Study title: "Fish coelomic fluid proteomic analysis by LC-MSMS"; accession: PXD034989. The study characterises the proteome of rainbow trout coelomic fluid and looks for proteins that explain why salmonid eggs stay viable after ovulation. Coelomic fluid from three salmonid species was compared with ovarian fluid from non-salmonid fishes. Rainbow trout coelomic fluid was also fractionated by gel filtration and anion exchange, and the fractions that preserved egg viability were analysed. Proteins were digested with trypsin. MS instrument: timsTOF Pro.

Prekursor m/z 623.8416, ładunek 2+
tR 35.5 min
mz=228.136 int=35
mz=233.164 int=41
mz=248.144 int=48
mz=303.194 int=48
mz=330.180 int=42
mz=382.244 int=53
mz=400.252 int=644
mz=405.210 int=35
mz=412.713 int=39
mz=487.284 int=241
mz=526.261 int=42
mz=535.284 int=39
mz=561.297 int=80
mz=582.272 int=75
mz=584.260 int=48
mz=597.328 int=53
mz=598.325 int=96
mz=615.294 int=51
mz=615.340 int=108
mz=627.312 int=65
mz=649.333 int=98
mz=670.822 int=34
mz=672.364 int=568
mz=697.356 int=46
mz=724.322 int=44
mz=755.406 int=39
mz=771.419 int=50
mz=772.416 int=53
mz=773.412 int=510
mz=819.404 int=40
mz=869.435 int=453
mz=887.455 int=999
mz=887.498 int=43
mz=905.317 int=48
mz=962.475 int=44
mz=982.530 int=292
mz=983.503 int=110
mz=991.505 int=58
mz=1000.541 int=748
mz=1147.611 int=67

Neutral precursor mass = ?
Taking the proton mass 1.00728 off the m/z and then multiplying by 2 gives 1245.669 Da.

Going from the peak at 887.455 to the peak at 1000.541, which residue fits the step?
The observed gap, 113.086, agrees with the residue mass of leucine or isoleucine (L/I), 113.084.

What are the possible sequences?
#1 VFLNTGQSPGVK (prob. 99%)

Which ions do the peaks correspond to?
382.244 -> y4-H2O+ | 400.252 -> y4+ | 487.284 -> y5+ | 597.328 -> y6-H2O+ | 598.325 -> y6-NH3+ | 615.340 -> y6+ | 672.364 -> y7+ | 755.406 -> y8-H2O+ | 773.412 -> y8+ | 869.435 -> y9-H2O+ | 887.455 -> y9+ | 982.530 -> y10-H2O+ | 983.503 -> b10-H2O+ | 1000.541 -> y10+ | 1147.611 -> y11+

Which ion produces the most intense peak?
m/z 887.455 is y9+: the last 9 residues (NTGQSPGVK), charge 1+.

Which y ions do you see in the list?
y4, y5, y6, y7, y8, y9, y10 and y11.

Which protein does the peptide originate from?
Complement C3-like (LOC113097363, A0A6P6PBH0, Carassius auratus), residues 471 to 482; it is shared, with other genes numbering 21.